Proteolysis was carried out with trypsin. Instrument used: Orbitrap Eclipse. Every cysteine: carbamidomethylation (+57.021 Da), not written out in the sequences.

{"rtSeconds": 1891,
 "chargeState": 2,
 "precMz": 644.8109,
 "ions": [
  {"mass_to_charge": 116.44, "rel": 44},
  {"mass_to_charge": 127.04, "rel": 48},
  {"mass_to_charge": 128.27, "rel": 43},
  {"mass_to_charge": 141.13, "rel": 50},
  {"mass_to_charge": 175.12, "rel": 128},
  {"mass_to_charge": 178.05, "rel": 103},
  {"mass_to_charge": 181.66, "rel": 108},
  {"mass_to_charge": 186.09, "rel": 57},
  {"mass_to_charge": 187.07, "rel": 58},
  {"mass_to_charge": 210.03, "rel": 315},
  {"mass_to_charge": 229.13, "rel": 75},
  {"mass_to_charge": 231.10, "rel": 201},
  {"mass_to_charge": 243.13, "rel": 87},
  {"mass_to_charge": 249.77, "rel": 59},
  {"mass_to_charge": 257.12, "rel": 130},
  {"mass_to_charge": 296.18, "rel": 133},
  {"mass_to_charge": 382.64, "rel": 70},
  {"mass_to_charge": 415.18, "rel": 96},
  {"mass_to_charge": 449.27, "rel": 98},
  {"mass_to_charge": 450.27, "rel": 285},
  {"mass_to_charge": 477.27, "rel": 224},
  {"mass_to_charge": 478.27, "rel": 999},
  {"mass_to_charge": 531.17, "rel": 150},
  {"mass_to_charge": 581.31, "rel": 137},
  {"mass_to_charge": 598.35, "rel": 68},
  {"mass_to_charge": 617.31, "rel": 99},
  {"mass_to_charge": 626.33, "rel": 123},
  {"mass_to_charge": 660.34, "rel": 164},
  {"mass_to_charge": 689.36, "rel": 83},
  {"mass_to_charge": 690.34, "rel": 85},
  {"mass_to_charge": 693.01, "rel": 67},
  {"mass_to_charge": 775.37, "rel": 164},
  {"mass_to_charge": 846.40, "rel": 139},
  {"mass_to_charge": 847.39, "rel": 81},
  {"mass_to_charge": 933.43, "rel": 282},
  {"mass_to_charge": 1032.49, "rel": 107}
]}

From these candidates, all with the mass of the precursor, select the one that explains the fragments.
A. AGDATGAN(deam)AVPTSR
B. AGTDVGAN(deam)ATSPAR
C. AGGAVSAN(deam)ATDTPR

AGGAVSAN(deam)ATDTPR, listed as C.

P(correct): 98%
Fragment annotation: y1 = 175.12 | b3 = 186.09 | a4 = 229.13 | b4 = 257.12 | y6 = 660.34 | y7 = 775.37 | y8 = 846.40 | y9 = 933.43 | y10 = 1032.49